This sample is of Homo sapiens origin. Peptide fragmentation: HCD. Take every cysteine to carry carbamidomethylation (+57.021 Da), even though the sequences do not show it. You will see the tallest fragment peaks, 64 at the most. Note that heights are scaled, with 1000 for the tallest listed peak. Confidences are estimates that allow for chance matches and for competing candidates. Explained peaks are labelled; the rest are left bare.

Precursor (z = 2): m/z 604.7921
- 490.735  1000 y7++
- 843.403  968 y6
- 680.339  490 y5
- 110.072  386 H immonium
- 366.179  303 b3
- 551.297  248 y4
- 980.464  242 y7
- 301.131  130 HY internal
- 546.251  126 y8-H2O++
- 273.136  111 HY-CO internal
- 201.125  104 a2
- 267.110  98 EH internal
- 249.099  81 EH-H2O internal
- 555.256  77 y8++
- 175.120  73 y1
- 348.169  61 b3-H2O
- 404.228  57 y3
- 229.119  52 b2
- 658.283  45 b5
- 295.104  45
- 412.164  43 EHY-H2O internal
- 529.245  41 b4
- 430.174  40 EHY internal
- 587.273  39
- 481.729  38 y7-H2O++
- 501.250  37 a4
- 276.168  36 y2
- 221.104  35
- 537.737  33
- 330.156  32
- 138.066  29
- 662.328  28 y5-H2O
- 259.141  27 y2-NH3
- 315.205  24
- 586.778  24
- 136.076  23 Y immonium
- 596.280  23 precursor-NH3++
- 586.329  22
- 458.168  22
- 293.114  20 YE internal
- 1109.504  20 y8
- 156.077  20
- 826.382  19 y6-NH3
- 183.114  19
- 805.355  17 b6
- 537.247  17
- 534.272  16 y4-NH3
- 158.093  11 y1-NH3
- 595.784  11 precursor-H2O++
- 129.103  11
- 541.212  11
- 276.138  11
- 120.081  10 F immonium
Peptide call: VEHYEFQTR (99%)
Chemical formula: C54H77N15O17
Protein match: C-Jun-amino-terminal kinase-interacting protein 3 (MAPK8IP3, Q9UPT6)
Location: 126-134
Taxon: Homo sapiens
Residues the ladder does not order: none